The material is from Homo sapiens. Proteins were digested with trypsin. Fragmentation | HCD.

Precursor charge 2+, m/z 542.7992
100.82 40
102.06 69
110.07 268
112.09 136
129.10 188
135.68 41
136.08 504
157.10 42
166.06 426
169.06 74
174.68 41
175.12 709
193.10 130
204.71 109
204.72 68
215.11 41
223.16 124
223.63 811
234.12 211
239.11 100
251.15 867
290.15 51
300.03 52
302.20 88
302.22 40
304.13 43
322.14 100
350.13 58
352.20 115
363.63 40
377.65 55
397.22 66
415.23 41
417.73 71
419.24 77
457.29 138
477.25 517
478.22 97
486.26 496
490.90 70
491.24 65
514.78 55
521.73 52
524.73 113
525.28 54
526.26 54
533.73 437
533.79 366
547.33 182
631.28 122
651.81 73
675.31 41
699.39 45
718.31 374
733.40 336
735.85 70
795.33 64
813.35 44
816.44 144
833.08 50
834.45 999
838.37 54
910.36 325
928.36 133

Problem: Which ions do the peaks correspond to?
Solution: 175.12 = y1; 419.24 = y3; 547.33 = y4; 733.40 = y6; 834.45 = y7; 417.73 = y7²⁺; 486.26 = y8²⁺; 251.15 = b2; 352.20 = b3; 816.44 = y7-H2O; 477.25 = y8-H2O²⁺; 223.16 = a2; 533.79 = parent-H2O²⁺; 239.11 = int(HT); 102.06 = imm(E); 110.07 = imm(H); 112.09 = imm(R-NH3)

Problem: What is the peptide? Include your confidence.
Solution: IHTGEKPFR
Estimated confidence: 95%
Alternative assignments: none close

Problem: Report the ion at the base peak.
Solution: The m/z 834.45 peak is y7, meaning the last 7 residues (TGEKPFR), charge 1+.

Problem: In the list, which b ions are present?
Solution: b2 and b3.

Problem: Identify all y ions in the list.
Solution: y1, y3, y4, y6, y7 and y8.